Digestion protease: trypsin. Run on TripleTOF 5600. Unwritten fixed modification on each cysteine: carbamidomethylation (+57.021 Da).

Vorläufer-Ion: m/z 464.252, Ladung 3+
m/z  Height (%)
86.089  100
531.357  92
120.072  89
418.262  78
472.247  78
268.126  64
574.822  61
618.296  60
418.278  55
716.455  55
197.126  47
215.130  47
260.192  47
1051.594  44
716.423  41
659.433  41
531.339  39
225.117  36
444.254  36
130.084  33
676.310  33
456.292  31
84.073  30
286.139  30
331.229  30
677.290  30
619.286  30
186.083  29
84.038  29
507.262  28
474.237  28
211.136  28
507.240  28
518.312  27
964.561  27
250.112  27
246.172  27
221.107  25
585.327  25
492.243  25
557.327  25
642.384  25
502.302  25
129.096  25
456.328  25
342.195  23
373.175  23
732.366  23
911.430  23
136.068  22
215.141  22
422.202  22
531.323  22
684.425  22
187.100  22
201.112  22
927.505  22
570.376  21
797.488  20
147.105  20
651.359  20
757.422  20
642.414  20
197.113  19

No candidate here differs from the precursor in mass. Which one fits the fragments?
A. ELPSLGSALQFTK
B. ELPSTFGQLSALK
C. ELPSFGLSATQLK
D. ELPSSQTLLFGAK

B.

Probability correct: 0.99
Ion assignments: a2 at 215.141, y2 at 260.192, internal PST at 286.139, y3 at 331.229, y4 at 418.262, y5 at 531.357, y11^2+ at 574.822, y6-17 at 642.384, y7 at 716.423, b7 at 732.366, y9 at 964.561, y10 at 1051.594